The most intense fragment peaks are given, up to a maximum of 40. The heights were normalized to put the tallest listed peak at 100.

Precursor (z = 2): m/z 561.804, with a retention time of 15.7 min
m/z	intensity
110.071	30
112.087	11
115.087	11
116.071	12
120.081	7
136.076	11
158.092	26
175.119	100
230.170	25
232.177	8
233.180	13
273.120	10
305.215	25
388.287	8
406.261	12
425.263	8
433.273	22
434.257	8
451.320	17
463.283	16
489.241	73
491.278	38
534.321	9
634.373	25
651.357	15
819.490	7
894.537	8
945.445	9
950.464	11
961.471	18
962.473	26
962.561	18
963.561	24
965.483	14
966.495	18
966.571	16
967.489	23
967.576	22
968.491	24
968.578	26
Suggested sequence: (tmtpro)-TLDAQDR 75%
Measured neutral mass: 1121.593 Da
Peaks accounted for: 112.087 = imm R-NH3; 158.092 = y1-NH3; 175.119 = y1; 273.120 = y2-NH3; 305.215 = whole tag; 406.261 = b1; 489.241 = y4; 634.373 = b3

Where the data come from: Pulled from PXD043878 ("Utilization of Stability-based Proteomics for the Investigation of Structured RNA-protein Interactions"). The sample under study is from Homo sapiens. Peptides were generated by digestion with trypsin. Spectra were recorded on Orbitrap Exploris 480 using HCD fragmentation.